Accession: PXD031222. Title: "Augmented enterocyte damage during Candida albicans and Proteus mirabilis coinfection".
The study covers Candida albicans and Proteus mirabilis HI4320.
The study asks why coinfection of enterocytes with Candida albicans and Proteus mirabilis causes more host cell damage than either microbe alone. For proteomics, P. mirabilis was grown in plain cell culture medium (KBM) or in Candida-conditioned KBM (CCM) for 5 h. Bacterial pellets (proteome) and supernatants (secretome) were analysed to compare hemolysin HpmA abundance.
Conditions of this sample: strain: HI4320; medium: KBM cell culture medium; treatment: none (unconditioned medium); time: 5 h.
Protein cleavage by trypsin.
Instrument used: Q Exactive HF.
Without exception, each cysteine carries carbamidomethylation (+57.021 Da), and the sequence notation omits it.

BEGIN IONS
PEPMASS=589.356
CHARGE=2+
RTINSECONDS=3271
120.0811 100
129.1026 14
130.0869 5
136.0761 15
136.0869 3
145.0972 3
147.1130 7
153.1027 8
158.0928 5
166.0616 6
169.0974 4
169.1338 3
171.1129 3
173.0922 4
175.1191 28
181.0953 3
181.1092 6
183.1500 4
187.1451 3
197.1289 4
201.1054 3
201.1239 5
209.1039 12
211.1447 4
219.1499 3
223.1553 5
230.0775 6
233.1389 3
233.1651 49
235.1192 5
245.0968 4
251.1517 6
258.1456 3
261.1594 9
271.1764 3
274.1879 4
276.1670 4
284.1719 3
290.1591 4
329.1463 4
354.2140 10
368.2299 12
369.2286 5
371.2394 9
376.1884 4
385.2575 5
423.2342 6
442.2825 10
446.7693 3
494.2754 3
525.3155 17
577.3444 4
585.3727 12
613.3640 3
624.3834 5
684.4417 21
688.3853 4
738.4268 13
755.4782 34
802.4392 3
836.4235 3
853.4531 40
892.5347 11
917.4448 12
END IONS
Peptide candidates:
1. ATIHAVSLPLR (prob. 0.99)
Mods: none
Explained intensity: 25%
Backbone bonds with an ion: 7 of 10
Protein match: DNA mismatch repair protein MutL (mutL, B4F203)
Position in protein: 567-577
Taxon: Proteus mirabilis
Order not shown by the fragments: A1-T2, S7-L8, P9-L10
Ion assignments:
mz,ion
145.0972,a2
158.0928,y1-NH3
173.0922,b2
175.1191,y1
258.1456,AVS internal
271.1764,y2-NH3
368.2299,y3-NH3
385.2575,y3
423.2342,b4
446.7693,y8++
494.2754,b5
585.3727,y5
684.4417,y6
755.4782,y7
892.5347,y8